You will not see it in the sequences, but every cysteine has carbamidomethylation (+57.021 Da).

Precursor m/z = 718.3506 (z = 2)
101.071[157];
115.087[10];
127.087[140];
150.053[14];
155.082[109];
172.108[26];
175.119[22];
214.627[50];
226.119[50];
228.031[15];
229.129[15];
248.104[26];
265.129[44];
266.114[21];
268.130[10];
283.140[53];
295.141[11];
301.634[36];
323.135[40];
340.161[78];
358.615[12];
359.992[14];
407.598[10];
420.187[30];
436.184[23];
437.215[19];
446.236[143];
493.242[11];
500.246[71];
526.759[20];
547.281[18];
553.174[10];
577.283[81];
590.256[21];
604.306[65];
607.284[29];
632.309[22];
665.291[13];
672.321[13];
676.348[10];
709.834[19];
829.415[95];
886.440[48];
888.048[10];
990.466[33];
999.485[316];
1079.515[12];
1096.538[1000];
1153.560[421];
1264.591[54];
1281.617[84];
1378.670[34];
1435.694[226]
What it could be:
1. GPQGPP(ox)GPQGTP(ox)GTR | medium, 75%
Fragment matches:
1096.538 y11
1153.560 y12
999.485 y10
1435.694 precursor
101.071 immonium Q
446.236 y4
127.087 a2
155.082 b2
829.415 y8
1281.617 y13
577.283 y12^2+
340.161 b4
500.246 y10^2+
604.306 y6
1264.591 y13-NH3
283.140 b3
226.119 internal PQ
886.440 y9
265.129 b3-H2O
323.135 b4-NH3
1378.670 y14
990.466 b11
420.187 b5-NH3
607.284 b7
632.309 y13-H2O^2+
175.119 y1
590.256 b7-NH3
266.114 b3-NH3
709.834 precursor-NH3^2+
437.215 b5
547.281 y5
1079.515 y11-NH3
493.242 internal PQGPP(ox)
268.130 internal GPP(ox)

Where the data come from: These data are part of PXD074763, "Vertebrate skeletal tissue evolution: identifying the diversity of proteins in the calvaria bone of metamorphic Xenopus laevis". The sample is from Xenopus laevis. Recorded for this sample: material: calvaria bone (frontoparietal); time: stage NF60 (metamorphic tadpole). Peptides were produced with trypsin as the protease. Spectra were acquired on Q Exactive HF-X. Note that fragments of known charge are reported as if singly charged.